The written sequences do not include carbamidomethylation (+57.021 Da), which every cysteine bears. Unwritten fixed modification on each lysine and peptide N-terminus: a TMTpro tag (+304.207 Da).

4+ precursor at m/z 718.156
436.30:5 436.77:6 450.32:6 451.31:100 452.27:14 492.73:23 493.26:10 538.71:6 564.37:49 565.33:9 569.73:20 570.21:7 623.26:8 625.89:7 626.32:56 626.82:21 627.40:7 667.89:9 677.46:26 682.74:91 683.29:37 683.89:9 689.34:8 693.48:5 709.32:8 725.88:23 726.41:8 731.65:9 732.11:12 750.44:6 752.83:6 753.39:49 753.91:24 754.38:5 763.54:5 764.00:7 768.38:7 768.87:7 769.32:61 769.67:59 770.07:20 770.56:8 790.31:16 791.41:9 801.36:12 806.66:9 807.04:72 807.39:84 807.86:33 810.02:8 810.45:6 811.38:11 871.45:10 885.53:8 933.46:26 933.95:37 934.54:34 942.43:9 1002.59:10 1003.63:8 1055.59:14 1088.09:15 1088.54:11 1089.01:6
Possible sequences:
#1 MSVQSDDALLGNPVNFTVILK	good
Modified residues: only the fixed ones
Molecular formula: C116[13C]14H215N27[15N]4O38S
Calculated monoisotopic mass: 2868.5916 Da
Share of listed intensity explained: 32%
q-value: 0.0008
Measured neutral mass: 2868.595 Da
Specificity: one end was not made by the enzyme
Residues the ladder does not order: S2-Q4, S5-L9, G11-N12, P13-V18
Fragment assignments: 451.31 [y1], 682.74 [b10++], 753.39 [y11++], 564.37 [y2], 934.54 [b6-H2O], 677.46 [y3], 1088.09 [b18-H2O++], 452.27 [y1 M+1], 565.33 [y2 M+1], 667.89 [y9++], 810.02 [y12++], 768.38 [b12++], 750.44 [b4], 436.30 [b1]

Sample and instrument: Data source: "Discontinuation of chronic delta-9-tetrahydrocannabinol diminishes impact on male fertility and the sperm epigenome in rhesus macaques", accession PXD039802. This one is from Macaca mulatta. Sample details: run type: fraction series; material: seminal fluid; mixed conditions: pre-THC, moderate THC, heavy THC and post-discontinuation samples plus pooled reference. Proteolysis: trypsin. Mass spectrometer: Orbitrap Fusion. The fragment scans are low resolution (about ±0.5 m/z).